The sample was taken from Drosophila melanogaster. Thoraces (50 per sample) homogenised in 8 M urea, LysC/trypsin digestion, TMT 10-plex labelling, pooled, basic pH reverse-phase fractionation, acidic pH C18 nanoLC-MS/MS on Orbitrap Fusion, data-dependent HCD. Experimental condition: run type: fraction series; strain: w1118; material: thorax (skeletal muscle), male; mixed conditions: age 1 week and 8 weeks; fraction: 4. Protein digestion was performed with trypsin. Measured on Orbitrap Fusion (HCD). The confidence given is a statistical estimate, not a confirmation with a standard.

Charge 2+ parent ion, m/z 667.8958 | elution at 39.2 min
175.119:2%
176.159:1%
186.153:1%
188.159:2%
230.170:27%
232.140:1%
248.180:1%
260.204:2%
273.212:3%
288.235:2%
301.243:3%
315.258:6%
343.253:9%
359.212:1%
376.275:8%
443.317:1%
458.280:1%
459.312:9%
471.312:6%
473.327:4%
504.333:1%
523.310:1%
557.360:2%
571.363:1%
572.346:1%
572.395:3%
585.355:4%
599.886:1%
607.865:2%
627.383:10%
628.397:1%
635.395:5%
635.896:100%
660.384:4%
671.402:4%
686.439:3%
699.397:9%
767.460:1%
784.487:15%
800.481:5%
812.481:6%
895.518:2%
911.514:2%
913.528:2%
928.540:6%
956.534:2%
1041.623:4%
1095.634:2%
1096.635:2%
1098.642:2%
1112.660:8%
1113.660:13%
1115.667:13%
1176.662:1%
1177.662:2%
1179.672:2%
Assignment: (+229.16)-LQNNIM(+15.99)K(+229.16) - 0.99
Modified residues: a TMT 6/10/11-plex tag on the N-terminus, oxidation on M6 and a TMT 6/10/11-plex tag on K7; Error: -1.7 ppm; Bond coverage: 6 of 6; Species: Drosophila melanogaster; Observed mass: 1333.777 Da; Order not shown by the fragments: none
Peak annotations: [(376.275, "y1 +K(+229.16)"), (523.310, "y2 +M(+15.99)"), (343.253, "b1 +(+229.16)-L"), (471.312, "b2 +Q"), (585.355, "b3 +N"), (699.397, "b4 +N"), (812.481, "b5 +I"), (459.312, "y2-CH4SO"), (572.395, "y3-CH4SO"), (686.439, "y4-CH4SO"), (800.481, "y5-CH4SO"), (928.540, "y6-CH4SO"), (895.518, "b6-CH4SO"), (315.258, "a1"), (443.317, "a2"), (557.360, "a3"), (671.402, "a4"), (784.487, "a5"), (635.896, "precursor-CH4SO^2"), (230.170, "intact tag")]